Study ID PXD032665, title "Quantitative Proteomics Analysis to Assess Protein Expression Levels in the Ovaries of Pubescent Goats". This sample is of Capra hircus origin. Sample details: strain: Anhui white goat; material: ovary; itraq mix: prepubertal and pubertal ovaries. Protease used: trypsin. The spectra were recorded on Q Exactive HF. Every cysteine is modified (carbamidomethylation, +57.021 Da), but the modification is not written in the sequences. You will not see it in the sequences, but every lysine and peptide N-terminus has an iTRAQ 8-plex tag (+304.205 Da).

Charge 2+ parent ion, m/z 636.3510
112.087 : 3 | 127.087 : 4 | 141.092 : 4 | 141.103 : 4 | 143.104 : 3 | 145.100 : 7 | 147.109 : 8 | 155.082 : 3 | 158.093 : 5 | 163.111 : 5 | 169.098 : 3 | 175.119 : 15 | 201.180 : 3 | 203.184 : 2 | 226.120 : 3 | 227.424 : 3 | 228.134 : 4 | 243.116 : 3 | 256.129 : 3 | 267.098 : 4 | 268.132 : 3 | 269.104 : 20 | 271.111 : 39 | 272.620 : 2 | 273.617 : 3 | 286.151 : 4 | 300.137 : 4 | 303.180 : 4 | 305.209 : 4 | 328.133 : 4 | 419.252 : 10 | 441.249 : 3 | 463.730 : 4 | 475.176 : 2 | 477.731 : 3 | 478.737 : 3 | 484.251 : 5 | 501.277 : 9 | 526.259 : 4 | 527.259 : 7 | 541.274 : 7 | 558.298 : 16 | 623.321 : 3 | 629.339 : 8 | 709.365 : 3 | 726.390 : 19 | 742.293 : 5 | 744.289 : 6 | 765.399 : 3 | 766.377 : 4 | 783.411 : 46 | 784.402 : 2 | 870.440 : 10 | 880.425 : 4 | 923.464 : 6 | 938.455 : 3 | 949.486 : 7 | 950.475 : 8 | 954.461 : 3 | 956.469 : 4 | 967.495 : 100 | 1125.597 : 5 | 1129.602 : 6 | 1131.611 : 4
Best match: PSGPAGPTGAR
Estimated probability: 0.99
Other possibilities: nothing close
Precursor mass error: -4.9 ppm | Matched intensity: 33% | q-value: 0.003 | Order taken from the database: P7-T8, G9-A10
Interpreted peaks: 112.09 = immonium R-NH3, 158.09 = y(1)-NH3, 175.12 = y(1), 226.12 = GPA internal, 256.13 = GPT internal, 286.15 = y(3)-NH3, 303.18 = y(3), 484.25 = y(5)-NH3, 501.28 = y(5), 541.27 = y(6)-NH3, 558.30 = y(6), 629.34 = y(7), 709.37 = y(8)-NH3, 726.39 = y(8), 765.40 = y(9)-H2O, 766.38 = y(9)-NH3, 783.41 = y(9), 870.44 = y(10)